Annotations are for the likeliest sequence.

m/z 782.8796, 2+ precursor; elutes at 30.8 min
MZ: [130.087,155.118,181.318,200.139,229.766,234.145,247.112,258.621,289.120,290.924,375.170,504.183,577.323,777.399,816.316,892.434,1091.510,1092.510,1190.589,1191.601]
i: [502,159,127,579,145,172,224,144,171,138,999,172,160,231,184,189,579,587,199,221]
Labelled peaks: 234.145 = y2 +SK, 577.323 = y5 +TLE, 777.399 = y7 +AE, 892.434 = y8 +D, 1190.589 = y11 +VAQ, 375.170 = b3 +NLM[+15.9949], 130.087 = y1-NH3, 200.139 = a2, 247.112 = int(M[+15.9949]V), 1191.601 = y11 iso1
ID: NLM[+15.9949]VAQDAETLESK (prob. 90%)
Modified residues: oxidation on M3; Formula: C64H109N17O26S; Precursor error: -0.2 ppm; Share of listed intensity explained: 59%; Cleavages seen: 5 of 13; Order not shown by the fragments: N1-M3, V4-Q6, A8-E9, T10-E12, S13-K14

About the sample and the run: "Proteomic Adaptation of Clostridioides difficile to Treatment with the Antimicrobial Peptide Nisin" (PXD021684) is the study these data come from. In terms of species, the sample is from Clostridioides difficile 630. The sample: strain: 630Δerm; genotype: wild type; material: cells; medium: brain heart infusion; treatment: none (control, before nisin); time: 0 min; extract: membrane fraction; method: Q Exactive, top10 DDA. Digestion was done with trypsin. Fragmentation was done with HCD.